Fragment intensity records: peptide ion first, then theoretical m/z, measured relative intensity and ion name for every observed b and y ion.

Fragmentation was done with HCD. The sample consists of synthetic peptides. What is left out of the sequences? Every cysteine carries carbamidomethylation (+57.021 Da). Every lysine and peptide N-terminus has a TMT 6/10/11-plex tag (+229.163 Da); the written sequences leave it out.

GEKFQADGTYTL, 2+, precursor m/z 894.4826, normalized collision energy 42
132.102 | 6 y1+; 233.150 | 21 y2+; 287.192 | 10 b1+; 416.234 | 21 b2+;
560.332 | 15 b6++; 617.845 | 100 b7++; 646.356 | 41 b8++; 696.880 | 17 b9++;
773.492 | 8 b3+; 778.411 | 3 b10++; 920.561 | 6 b4+; 1048.619 | 6 b5+;
1119.656 | 2 b6+; 1234.683 | 7 b7+; 1291.705 | 3 b8+; 1392.752 | 1 b9+

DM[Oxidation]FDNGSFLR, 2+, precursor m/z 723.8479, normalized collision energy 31
175.119 | 37 y1+; 288.203 | 3 y2+; 345.197 | 31 b1+; 435.271 | 2 y3+;
492.233 | 4 b2+; 522.303 | 6 y4+; 579.325 | 5 y5+; 639.301 | 2 b3+;
693.368 | 100 y6+; 754.328 | 26 b4+; 808.395 | 8 y7+; 868.371 | 3 b5+;
925.392 | 4 b6+; 955.463 | 11 y8+; 1012.424 | 10 b7+; 1102.499 | 6 y9+;
1159.493 | 9 b8+

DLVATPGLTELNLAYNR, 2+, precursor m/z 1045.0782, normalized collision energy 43
175.119 | 13 y1+; 289.162 | 3 y2+; 345.197 | 100 b1+; 452.225 | 6 y3+;
458.281 | 66 b2+; 523.262 | 7 y4+; 557.350 | 48 b3+; 628.387 | 33 b4+;
636.346 | 5 y5+; 729.434 | 19 b5+; 750.389 | 3 y6+; 863.473 | 9 y7+;
883.509 | 5 b7+; 992.516 | 2 y8+; 996.593 | 2 b8+; 1093.564 | 3 y9+;
1206.648 | 1 y10+; 1226.683 | 1 b10+; 1263.669 | 3 y11+; 1360.722 | 15 y12+;
1461.770 | 2 y13+; 1532.807 | 5 y14+; 1631.875 | 1 y15+; 1744.959 | 1 y16+

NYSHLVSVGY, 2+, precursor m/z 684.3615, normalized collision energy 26
182.081 | 4 y1+; 239.103 | 12 y2+; 338.171 | 4 y3+; 422.729 | 87 b5++;
425.203 | 9 y4+; 472.264 | 100 b6++; 507.276 | 43 b2+; 515.780 | 90 b7++;
524.271 | 6 y5+; 565.314 | 16 b8++; 593.825 | 48 b9++; 731.367 | 35 b4+;
774.414 | 1 y7+; 844.451 | 29 b5+; 943.520 | 36 b6+; 1030.552 | 5 b7+

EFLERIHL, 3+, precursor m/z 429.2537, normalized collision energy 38
132.102 | 15 y1+; 269.161 | 9 y2+; 359.213 | 35 b1+; 452.758 | 100 b5++;
506.281 | 28 b2+; 509.300 | 11 b6++; 538.346 | 4 y4+; 577.830 | 11 b7++;
619.365 | 12 b3+; 667.389 | 6 y5+; 748.408 | 16 b4+; 780.473 | 5 y6+